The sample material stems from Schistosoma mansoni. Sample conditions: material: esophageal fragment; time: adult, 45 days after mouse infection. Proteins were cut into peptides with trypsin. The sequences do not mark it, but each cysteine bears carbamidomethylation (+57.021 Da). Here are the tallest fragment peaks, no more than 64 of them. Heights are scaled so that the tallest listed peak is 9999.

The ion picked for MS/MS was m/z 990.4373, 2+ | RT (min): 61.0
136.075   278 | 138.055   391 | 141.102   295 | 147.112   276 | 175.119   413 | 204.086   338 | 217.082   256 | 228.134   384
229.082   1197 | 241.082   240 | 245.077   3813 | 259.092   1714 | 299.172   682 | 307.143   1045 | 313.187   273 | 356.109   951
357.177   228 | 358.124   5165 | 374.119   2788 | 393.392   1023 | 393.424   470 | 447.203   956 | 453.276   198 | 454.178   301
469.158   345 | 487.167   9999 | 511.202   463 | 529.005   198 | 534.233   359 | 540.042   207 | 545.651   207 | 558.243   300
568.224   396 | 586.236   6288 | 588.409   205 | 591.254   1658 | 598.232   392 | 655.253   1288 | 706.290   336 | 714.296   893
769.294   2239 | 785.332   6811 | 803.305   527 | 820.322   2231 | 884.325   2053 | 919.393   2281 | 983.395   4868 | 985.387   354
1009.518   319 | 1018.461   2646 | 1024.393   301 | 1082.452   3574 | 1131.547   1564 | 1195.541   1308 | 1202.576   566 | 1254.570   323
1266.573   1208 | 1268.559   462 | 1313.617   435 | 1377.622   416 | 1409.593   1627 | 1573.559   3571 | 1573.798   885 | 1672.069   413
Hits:
1. [Acetyl]-ADEEVQALVVDNGSGM[Oxidation]CK	secure, 99%
Modified residues: acetylation on the N-terminus and oxidation on M16
Elemental formula: C79H130N22O33S2
Monoisotopic mass: 1978.8612 Da
Error: -0.6 ppm
Intensity explained: 84%
Cleavages seen: 16 of 17
Protein match: Actin-2 (P53471)
Position in protein: 2-19
Organism: Schistosoma mansoni
Measured neutral mass: 1978.860 Da
What each peak is: 147.112: y1+ | 217.082: int(DE-CO) | 228.134: int(VQ) | 229.082: b2+ | 241.082: int(EE-H2O) | 245.077: int(DE) | 259.092: int(EE) | 299.172: int(VQA) | 307.143: y2+ | 313.187: int(QAL) | 356.109: int(DEE-H2O) | 357.177: int(EVQ) | 358.124: b3+ | 374.119: int(DEE) | 447.203: y4-CH4SO+ | 454.178: y3+ | 469.158: b4-H2O+ | 487.167: b4+ | 511.202: y4+ | 534.233: y5-CH4SO+ | 558.243: a5+ | 568.224: b5-H2O+ | 586.236: b5+ | 591.254: y6-CH4SO+ | 598.232: y5+ | 655.253: y6+ | 714.296: b6+ | 769.294: y7+ | 785.332: b7+ | 820.322: y8-CH4SO+ | 884.325: y8+ | 919.393: y9-CH4SO+ | 983.395: y9+ | 1018.461: y10-CH4SO+ | 1082.452: y10+ | 1131.547: y11-CH4SO+ | 1195.541: y11+ | 1202.576: y12-CH4SO+ | 1266.573: y12+ | 1377.622: y13-NH3+